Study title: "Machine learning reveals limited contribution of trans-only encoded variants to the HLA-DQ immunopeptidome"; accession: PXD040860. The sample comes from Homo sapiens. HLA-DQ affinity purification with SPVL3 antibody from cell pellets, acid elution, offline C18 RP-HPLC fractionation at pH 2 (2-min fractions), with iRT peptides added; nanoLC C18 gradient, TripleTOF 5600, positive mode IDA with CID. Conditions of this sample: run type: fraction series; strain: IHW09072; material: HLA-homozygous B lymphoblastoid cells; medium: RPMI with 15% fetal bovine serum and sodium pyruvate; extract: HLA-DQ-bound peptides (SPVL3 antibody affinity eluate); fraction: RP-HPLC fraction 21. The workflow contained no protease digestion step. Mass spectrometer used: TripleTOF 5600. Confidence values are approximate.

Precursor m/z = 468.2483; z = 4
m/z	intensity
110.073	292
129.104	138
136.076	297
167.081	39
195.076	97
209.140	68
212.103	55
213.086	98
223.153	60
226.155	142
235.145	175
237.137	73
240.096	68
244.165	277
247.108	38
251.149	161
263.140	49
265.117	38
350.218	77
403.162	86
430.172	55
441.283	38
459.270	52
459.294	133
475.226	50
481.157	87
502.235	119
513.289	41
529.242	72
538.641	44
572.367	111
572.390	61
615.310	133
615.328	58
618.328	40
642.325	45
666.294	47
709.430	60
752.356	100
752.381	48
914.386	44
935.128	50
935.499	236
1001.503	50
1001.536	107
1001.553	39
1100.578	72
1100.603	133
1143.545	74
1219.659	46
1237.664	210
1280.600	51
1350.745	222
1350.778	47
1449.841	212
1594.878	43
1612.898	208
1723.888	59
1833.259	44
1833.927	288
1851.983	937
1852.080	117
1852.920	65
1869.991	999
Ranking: {"QEYVLHVYEHLSKPK": "high, 99%"}
Modifications: none
Precursor mass error: -7.7 ppm
Intensity explained: 45%
Backbone bonds with an ion: 11 of 14
Taxon: Homo sapiens
Marked peaks:
ion	m/z
Imm-H	110.07
Imm-Y	136.08
y(2)-H2O	226.16
b(2)-H2O	240.10
y(2)	244.17
int. VLH	350.22
b(3)-H2O	403.16
int. YEH	430.17
y(4)-H2O	441.28
y(4)	459.29
b(4)-H2O	502.24
int. HVYE	529.24
y(5)	572.37
b(5)-H2O	615.31
y(6)	709.43
b(6)-H2O	752.38
p++	935.50
y(8)	1001.54
y(9)	1100.60
b(9)-H2O	1143.55
y(10)-H2O	1219.66
y(10)	1237.66
b(10)-H2O	1280.60
y(11)	1350.75
y(12)	1449.84
y(13)-H2O	1594.88
y(13)	1612.90
b(14)	1723.89